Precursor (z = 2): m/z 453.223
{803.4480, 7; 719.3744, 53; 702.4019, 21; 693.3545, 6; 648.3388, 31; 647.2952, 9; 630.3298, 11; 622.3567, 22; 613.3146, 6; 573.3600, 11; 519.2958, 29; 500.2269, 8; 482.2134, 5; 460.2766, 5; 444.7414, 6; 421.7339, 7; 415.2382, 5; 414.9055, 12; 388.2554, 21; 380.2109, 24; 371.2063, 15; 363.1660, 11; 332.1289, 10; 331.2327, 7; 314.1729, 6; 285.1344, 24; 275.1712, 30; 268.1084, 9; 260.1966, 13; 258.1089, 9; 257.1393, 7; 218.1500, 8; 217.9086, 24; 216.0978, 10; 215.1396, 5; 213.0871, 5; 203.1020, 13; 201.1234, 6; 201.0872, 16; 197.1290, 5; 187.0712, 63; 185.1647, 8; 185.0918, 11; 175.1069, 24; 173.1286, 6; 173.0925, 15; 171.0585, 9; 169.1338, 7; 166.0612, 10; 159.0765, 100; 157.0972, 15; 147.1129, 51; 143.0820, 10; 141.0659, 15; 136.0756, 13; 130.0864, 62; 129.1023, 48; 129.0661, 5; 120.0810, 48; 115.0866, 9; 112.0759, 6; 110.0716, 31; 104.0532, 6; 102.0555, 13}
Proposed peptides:
* DAAEMLGAK (99%)
Monoisotopic mass: 904.4324 Da | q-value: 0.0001 | From protein: Kinesin-like protein KIF3B (Kif3b, Q61771) | Organism: Mus musculus | Observed mass: 904.431 Da | Residues whose order the peaks leave open: D1-A2
Explained peaks:
m/z 147.11: y1
m/z 218.15: y2
m/z 275.17: y3
m/z 388.26: y4
m/z 519.30: y5
m/z 648.34: y6
m/z 719.37: y7
m/z 187.07: b2
m/z 258.11: b3
m/z 129.10: y1-H2O
m/z 130.09: y1-NH3
m/z 201.12: y2-NH3
m/z 630.33: y6-H2O
m/z 159.08: a2
m/z 115.09: internal AA-CO
m/z 129.07: internal GA
m/z 143.08: internal AA
m/z 173.09: internal AE-CO
m/z 201.09: internal AE
m/z 332.13: internal AEM
m/z 102.06: imm. E
m/z 104.05: imm. M

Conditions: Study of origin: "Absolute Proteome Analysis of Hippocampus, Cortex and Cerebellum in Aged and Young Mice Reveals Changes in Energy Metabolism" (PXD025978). The biological source of the sample is Mus musculus. Sample details: strain: C57BL/10J; extract: SDS lysate, MED FASP LysC and trypsin digest. The protease here was trypsin. Fragment spectra were generated by HCD and measured on Q Exactive HF.